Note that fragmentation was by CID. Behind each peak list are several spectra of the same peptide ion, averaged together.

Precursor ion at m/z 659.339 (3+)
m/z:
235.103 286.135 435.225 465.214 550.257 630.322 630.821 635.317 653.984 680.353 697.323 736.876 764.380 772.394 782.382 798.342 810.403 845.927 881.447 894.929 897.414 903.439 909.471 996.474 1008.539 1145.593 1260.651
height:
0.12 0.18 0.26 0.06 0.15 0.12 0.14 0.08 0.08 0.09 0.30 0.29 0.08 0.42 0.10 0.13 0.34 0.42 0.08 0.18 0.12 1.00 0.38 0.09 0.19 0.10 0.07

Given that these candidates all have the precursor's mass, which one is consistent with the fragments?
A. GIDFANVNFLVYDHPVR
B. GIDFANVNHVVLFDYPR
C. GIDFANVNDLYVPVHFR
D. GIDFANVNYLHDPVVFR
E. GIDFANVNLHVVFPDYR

B fits best.

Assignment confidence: 99%
Assignments:
- b(3), 286.135
- y(3), 435.225
- int(NVNH), 465.214
- y(4), 550.257
- y(10) 2+, 630.322
- y(10) 2+ isotope, 630.821
- y(5), 697.323
- y(12) 2+, 736.876
- y(13) 2+, 772.394
- y(6), 810.403
- y(14) 2+, 845.927
- y(15)-NH3 2+, 894.929
- y(15) 2+, 903.439
- y(7), 909.471
- y(8), 1008.539
- y(9), 1145.593